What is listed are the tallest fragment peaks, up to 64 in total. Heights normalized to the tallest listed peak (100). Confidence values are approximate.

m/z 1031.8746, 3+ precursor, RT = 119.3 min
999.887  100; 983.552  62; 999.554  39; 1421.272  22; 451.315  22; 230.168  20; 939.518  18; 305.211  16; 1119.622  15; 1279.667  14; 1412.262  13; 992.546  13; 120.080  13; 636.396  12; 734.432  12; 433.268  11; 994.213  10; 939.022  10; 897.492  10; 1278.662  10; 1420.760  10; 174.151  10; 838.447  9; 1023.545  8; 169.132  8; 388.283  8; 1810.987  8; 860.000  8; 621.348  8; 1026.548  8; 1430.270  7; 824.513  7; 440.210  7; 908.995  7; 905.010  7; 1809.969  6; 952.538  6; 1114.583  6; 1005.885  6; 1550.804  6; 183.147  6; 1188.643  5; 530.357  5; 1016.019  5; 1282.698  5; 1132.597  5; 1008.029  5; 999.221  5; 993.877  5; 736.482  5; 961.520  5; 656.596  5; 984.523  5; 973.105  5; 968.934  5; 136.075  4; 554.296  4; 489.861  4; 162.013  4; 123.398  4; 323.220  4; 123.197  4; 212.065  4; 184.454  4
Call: (tmtpro)-QSTLYSFFPK(tmtpro)S(ph)PALSDANK(tmtpro)
Match confidence: secure, 99%
Molecular formula: C120[13C]21H221N26[15N]6O42P; Calculated monoisotopic mass: 3092.6405 Da; Error: -12.5 ppm; Explained intensity: 28%; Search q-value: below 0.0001; From protein: DNA mismatch repair protein Msh6 (MSH6, P52701); Position in protein: 4-22; Organism: Homo sapiens; Order not shown by the fragments: S2-T3, P9-S11, P12-L14, S15-D16, A17-N18
Assignments: 120.080 -> imm. F | 136.075 -> imm. Y | 305.211 -> cleaved tag | 433.268 -> b1+ | 451.315 -> y1+ | 621.348 -> b3+ | 636.396 -> y3+ | 734.432 -> b4+ | 838.447 -> y5+ | 897.492 -> b5+ | 939.022 -> b11-H3PO4++ | 939.518 -> b11-H3PO4++ isotope | 984.523 -> b6+ | 999.221 -> precursor-H3PO4+++ | 1119.622 -> y8+ | 1188.643 -> y9-H3PO4+ | 1278.662 -> b8+ | 1279.667 -> b8+ isotope

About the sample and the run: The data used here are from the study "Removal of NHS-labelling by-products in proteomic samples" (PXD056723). The study's record names Homo sapiens and Bos taurus. Digestion protease: trypsin. The instrument in this experiment was Orbitrap Ascend; ions were fragmented by HCD.